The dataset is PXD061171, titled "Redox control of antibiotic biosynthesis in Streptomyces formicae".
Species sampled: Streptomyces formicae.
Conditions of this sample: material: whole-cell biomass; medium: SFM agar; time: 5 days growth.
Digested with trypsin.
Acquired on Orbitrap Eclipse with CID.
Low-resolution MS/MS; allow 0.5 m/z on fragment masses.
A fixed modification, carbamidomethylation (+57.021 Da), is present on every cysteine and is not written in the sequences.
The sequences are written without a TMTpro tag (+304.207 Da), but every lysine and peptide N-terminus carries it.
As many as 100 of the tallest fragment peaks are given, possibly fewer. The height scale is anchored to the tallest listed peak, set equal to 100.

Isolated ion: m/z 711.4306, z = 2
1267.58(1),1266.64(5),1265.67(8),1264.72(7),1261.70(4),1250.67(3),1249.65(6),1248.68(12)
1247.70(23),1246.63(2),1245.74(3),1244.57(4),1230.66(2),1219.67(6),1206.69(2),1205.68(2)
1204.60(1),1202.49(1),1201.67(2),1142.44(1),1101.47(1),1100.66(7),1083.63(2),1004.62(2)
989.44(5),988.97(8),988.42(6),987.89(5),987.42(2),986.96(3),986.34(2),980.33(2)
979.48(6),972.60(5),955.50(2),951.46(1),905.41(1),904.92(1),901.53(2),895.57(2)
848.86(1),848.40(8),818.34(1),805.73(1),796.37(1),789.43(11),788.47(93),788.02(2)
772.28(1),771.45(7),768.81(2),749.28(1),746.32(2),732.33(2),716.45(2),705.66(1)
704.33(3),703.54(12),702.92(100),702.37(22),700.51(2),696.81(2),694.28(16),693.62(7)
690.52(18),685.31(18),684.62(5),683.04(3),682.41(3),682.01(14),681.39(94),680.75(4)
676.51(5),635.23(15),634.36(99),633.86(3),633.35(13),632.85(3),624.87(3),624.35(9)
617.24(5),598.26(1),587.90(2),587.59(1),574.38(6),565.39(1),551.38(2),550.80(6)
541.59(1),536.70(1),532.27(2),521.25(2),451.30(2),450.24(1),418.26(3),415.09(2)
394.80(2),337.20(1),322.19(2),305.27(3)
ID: LRVDLAQFR (almost certain, 99%)
Calculated monoisotopic mass: 1420.8475 Da
Matched intensity: 42%
Backbone bonds with an ion: 7 of 8
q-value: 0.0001
From protein: ATP synthase subunit alpha (atpA, A0ABY3WLA3)
Protein positions: 394-402
Protein's organism: Streptomyces formicae
Peaks accounted for: y_2 at 322.19 | b_1 at 418.26 | b_2 at 574.38 | y_5-NH3 at 617.24 | b_8^2 at 624.35 | y_5 at 634.36 | y_5 M+1 at 635.23 | prec-H2O^2 at 702.37 | y_6-NH3 at 732.33 | b_4-NH3 at 771.45 | b_4-NH3 M+1 at 772.28 | b_4 at 788.47 | b_4 M+1 at 789.43 | y_7 at 848.40 | b_5 at 901.53 | b_6 at 972.60 | y_8-NH3 at 987.42 | b_7 at 1100.66 | b_7 M+1 at 1101.47 | a_8 at 1219.67 | b_8-NH3 at 1230.66 | b_8 at 1247.70 | b_8 M+1 at 1248.68